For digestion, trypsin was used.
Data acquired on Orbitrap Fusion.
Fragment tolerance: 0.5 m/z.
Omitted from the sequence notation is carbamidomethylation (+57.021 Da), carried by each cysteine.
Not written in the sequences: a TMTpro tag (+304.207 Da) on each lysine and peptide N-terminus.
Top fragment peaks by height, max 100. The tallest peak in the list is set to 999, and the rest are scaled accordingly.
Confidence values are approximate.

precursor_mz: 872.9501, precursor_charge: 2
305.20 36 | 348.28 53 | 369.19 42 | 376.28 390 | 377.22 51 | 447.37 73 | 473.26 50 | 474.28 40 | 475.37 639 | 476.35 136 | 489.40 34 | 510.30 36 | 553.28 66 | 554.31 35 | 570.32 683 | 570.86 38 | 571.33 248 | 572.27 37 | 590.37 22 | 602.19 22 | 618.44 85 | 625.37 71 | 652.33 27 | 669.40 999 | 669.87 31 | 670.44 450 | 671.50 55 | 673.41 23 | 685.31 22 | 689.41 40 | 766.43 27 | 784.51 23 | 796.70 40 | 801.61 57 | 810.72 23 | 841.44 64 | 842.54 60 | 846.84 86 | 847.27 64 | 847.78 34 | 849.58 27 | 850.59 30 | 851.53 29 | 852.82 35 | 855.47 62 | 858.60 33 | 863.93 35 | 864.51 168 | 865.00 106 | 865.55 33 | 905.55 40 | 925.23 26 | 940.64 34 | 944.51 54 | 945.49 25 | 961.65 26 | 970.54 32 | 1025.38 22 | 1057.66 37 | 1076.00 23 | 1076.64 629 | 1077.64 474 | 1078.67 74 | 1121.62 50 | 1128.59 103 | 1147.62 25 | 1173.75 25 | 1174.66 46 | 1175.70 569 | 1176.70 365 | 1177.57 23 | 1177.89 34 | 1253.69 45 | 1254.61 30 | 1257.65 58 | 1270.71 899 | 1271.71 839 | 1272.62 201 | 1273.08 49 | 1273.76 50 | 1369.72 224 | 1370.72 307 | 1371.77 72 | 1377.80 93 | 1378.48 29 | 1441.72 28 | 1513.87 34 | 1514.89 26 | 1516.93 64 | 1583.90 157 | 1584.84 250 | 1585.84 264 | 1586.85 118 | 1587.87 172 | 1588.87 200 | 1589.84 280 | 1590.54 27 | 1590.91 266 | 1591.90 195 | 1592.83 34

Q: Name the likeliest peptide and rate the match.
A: AVPTQCDVPPNSR
Confidence: 0.99
Alternatives: none close

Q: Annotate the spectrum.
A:
| m/z | ion |
|---|---|
| 348.28 | a1 |
| 376.28 | y3 or b1 |
| 447.37 | a2 |
| 473.26 | y4 |
| 475.37 | b2 |
| 476.35 | b2 isotope |
| 553.28 | y5-NH3 |
| 570.32 | y5 |
| 669.40 | y6 |
| 673.41 | b4 |
| 766.43 | y7-H2O |
| 801.61 | b5 |
| 961.65 | b6 |
| 1076.64 | b7 |
| 1077.64 | b7 isotope |
| 1147.62 | a8 |
| 1175.70 | b8 |
| 1176.70 | b8 isotope |
| 1253.69 | y11-NH3 |
| 1270.71 | y11 |
| 1271.71 | y11 isotope |
| 1369.72 | y12 or b10 |

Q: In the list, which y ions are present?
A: y4, y5, y6 and y11.